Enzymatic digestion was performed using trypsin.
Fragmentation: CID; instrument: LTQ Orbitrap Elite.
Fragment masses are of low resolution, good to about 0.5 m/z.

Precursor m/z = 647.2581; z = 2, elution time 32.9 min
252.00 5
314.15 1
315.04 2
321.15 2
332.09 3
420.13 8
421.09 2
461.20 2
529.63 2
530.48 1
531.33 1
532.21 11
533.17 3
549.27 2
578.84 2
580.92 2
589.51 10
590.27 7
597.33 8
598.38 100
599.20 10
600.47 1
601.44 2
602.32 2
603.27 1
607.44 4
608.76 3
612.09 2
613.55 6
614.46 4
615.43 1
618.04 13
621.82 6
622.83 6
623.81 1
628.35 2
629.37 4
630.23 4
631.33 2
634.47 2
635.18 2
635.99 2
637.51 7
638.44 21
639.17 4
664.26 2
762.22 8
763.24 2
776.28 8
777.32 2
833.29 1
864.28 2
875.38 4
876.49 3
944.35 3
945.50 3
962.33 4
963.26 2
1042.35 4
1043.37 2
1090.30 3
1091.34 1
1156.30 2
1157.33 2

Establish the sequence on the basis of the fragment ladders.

The uncharged mass of the precursor at m/z 647.2581 (2+) is 1292.502 Da.

y ions in order from the C-terminus, measured from water plus a proton (19.018):
y? 332.09: +313.07 = an unread stretch
y? 461.20: +129.11 = E
y? 532.21: +71.01 = A
y? 776.28: +244.07 = a gap that fits D + E, or F + P, or L/I + M, or M(+15.99) + P (order open)
y? 875.38: +99.10 = V
y? 1042.35: +166.97 = an unread stretch
y? 1156.30: +113.95 = N
How far from the last y ion to MH+? 137.21 = H

We read the b series from the N-terminus, starting from a proton (1.007):
b2 252.00: +250.99 = a gap that fits H + N (order open)
b? 762.22: +510.22 = an unread stretch
b? 962.33: +200.11 = a gap that fits A + E, or L/I + S, or T + V (order open)
b? 1090.30: +127.97 = K/Q
Interval from the last b ion to the full peptide (MH+ less H2O): 185.20 = a gap that fits A + N, or G + K/Q (order open)

These singly charged ions give only part of the sequence: HN[166.97]V[244.07]AE(K/Q)[185.20].

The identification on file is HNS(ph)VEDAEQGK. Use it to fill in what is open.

The gap of 166.97 is S(ph), calculated 166.998.
The gap of 244.07 is ED, calculated 244.070.
The gap of 185.20 is GK, calculated 185.116.
Whole peptide: calculated 1292.503 Da, measured 1292.502.

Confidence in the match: 99%
Assignments: precursor-98^2 = 598.38 | precursor-18^2 = 638.44 | y5 = 532.21 | b4-98 = 420.13 | y7 = 776.28 | b6 = 762.22 | b2 = 252.00 | b8 = 962.33 | y8 = 875.38 | y9 = 1042.35 | y3 = 332.09 | y5 isotope = 533.17 | b9 = 1090.30 | y8 isotope = 876.49 | y10 = 1156.30 | b6 isotope = 763.24 | y9 isotope = 1043.37 | b5-98 = 549.27 | y7 isotope = 777.32 | b3-98 = 321.15 | b8-98 = 864.28 | y4 = 461.20 | b6-98 = 664.26 | y10 isotope = 1157.33 | b4-98 isotope = 421.09 | b8 isotope = 963.26 | b9 isotope = 1091.34